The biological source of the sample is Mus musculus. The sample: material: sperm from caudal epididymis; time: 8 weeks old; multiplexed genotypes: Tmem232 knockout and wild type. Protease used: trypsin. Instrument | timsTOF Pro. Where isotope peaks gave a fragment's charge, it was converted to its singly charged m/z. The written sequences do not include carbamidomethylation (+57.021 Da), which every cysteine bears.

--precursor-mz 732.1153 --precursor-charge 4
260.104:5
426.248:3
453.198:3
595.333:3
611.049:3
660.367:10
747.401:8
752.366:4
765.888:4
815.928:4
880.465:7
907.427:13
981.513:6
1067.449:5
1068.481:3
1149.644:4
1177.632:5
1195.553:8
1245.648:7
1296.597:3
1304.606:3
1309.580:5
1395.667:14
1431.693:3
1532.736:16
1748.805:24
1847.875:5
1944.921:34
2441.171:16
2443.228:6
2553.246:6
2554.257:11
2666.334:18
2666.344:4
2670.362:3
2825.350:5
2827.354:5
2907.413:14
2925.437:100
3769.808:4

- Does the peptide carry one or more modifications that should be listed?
  Nope.

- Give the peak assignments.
  260.104 [b2], 660.367 [y6], 747.401 [y7], 752.366 [b6], 765.888 [b13++], 880.465 [b7], 907.427 [y8], 981.513 [b8], 1067.449 [y9], 1149.644 [a10], 1177.632 [b10], 1195.553 [y10], 1296.597 [y11], 1395.667 [y12], 1532.736 [y13], 1748.805 [y15], 1847.875 [y16], 1944.921 [y17], 2553.246 [y22], 2554.257 [y22 isotope], 2666.344 [y23], 2925.437 [parent]

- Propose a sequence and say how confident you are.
  VCLLHEKTPVSEHVTKCCSGSLVER (0.99)

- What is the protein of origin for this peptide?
  Albumin (Alb, P07724), residues 484 to 508.

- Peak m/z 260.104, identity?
  Assignment for m/z 260.104: b2, i.e. the first 2 residues (VC), charge 1+.

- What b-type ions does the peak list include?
  b2, b6, b7, b8, b10 and b13.

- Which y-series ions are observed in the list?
  y6, y7, y8, y9, y10, y11, y12, y13, y15, y16, y17, y22 and y23.